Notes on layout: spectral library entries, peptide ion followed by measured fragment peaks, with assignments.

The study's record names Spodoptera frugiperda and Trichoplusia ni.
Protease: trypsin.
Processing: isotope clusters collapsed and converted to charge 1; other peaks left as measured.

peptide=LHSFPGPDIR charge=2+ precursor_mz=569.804
```text
120.081,0.143 "imm(F)"
129.102,0.026
136.075,0.028
147.113,0.013
158.092,0.011 "y1-17"
166.061,0.124
171.113,0.011
175.120,0.082 "y1"
178.134,0.021
199.144,0.013
215.168,0.012
223.156,0.115 "a2"
225.098,0.049 "internal HS"
233.166,0.089
234.124,0.136
240.134,0.013
251.151,0.493 "b2"
258.145,0.073
267.205,0.019
270.182,0.060
283.139,0.014
288.203,0.425 "y2"
288.240,0.015
311.139,0.012
320.172,0.091
329.217,0.017
338.182,0.117 "b3"
339.203,0.024
343.237,0.023
357.213,0.119
367.162,0.054 "internal PGPD"
371.180,0.017
371.228,0.015
382.152,0.017
400.164,0.025
425.279,0.015
439.237,0.015
442.301,0.048
456.282,0.055
467.240,0.055 "b4-18"
470.298,0.065
480.235,0.016
485.256,0.019 "b4"
504.257,0.022 "y9-18(2+)"
534.266,0.024
541.367,0.025
552.285,0.014
557.305,0.047 "y5"
560.798,0.059 "p-18(2+)"
637.332,0.023 "y6-17"
646.350,0.019
647.353,0.027
654.358,0.522 "y6"
761.376,0.020
762.386,0.039
801.425,0.263 "y7"
870.446,0.064 "y8-18"
876.398,0.077
877.410,0.198
878.397,0.090
888.457,1.000 "y8"
990.505,0.043
991.484,0.019
1025.520,0.123 "y9"
```
Reliability: 0.98

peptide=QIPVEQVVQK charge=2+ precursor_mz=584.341
```text
129.066,0.044
129.102,0.037 "y1-18"
147.113,0.033 "y1"
169.134,0.101 "internal PV-28"
196.145,0.110
197.129,0.168 "internal PV"
214.155,0.396 "a2"
224.139,0.060 "b2-18"
242.150,0.091 "b2"
258.144,0.013 "y2-17"
275.171,0.018 "y2"
326.171,0.037 "internal PVE"
374.241,0.030 "y3"
454.230,0.056 "internal PVEQ"
473.310,0.018 "y4"
553.298,0.108 "internal PVEQV"
575.335,0.014 "p-18(2+)"
601.368,0.036 "y5"
652.366,0.074 "internal PVEQVV"
659.334,0.103
730.411,0.155 "y6"
780.433,0.017
829.484,0.076 "y7"
830.474,0.013
845.457,0.012
926.532,1.000 "y8"
940.548,0.013
965.484,0.011
```
Reliability: 0.99

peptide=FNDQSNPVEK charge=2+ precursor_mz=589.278
```text
120.081,1.000 "imm(F)"
144.015,0.063
144.503,0.073
147.113,0.069 "y1"
152.502,0.062
161.016,0.077
178.235,0.275
208.167,0.081
217.098,0.112
234.124,0.089 "a2"
245.092,0.105 "b2-17"
262.119,0.378 "b2"
276.155,0.123 "y2"
284.837,0.089
326.170,0.107 "internal PVE"
377.146,0.109 "b3"
472.276,0.623 "y4"
571.318,0.130
673.351,0.706 "y6"
784.391,0.093 "y7-17"
916.442,0.727 "y8"
917.431,0.159
1030.488,0.108 "y9"
1034.591,0.090
1041.456,0.099
```
Reliability: 0.99